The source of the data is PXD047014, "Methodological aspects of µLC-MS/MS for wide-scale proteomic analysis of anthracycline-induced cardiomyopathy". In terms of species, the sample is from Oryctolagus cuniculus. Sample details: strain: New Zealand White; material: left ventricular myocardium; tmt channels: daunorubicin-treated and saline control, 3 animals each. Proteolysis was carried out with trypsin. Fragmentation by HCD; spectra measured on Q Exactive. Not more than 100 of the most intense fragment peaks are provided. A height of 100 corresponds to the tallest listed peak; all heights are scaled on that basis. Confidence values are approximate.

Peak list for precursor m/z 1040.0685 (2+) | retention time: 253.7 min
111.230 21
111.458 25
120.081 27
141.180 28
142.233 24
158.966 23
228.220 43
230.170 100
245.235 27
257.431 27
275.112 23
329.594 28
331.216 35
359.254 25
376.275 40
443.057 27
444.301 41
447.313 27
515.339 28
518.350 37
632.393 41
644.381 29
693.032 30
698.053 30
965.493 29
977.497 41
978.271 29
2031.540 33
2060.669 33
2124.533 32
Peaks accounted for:
- intact tag, 230.170
- b1, 331.216
- y1, 376.275
- b2, 444.301
- y2, 447.313
- b3, 515.339
- y3, 518.350
- y4, 632.393
- b4, 644.381
- b7, 977.497
Matches:
  (tmt)-TIAEC(mmts)LADELINAAK(tmt) [confident, 99%]
PTMs: a TMT 6/10/11-plex tag on the N-terminus, methylthio (MMTS) blocking on C5 and a TMT 6/10/11-plex tag on K15; Matched intensity: 42%; Source protein: Small ribosomal subunit protein uS7 (RPS5, G1TFM5); Observed mass: 2078.122 Da; Order not fixed by the main ion series: C5-A7, D8-I11